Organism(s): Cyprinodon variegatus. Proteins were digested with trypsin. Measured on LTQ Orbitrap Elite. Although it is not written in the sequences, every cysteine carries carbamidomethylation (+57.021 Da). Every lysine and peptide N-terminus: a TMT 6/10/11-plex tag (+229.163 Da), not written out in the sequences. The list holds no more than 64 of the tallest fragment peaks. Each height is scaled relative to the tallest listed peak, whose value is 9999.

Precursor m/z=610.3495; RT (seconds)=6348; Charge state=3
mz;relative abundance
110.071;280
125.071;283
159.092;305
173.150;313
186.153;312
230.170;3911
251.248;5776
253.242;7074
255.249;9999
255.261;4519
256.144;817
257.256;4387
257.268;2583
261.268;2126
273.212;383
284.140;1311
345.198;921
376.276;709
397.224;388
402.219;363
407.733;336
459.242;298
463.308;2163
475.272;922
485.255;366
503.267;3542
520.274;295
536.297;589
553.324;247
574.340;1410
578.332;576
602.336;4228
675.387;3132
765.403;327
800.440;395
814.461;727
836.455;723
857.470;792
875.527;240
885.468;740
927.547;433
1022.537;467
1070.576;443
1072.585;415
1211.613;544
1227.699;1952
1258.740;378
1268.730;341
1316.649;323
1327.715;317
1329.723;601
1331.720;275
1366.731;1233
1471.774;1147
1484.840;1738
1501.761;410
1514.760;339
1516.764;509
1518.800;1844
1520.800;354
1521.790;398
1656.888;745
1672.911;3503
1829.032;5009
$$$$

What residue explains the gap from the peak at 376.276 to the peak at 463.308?
Spacing 87.032 -> serine (S), residue mass 87.032.

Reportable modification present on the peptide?
No, none to report.

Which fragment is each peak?
y1 +K at 376.276 | y2 +S at 463.308 | y3 +D at 578.332 | y4 +P at 675.387 | y11 at 1484.840 | b1 +D at 345.198 | b2 +G at 402.219 | b3 +T at 503.267 | b10 at 1366.731 | y5-NH3 at 814.461 | y5-NH3(2+) at 407.733 | b3-H2O at 485.255 | a3 at 475.272 | precursor at 1829.032 | immonium W at 159.092 | tag ion at 230.170

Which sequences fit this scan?
DGTLPWVRPDSK
How sure: very strong, 99%

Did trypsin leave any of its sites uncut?
Count: 0.

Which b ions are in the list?
b1, b2, b3 and b10.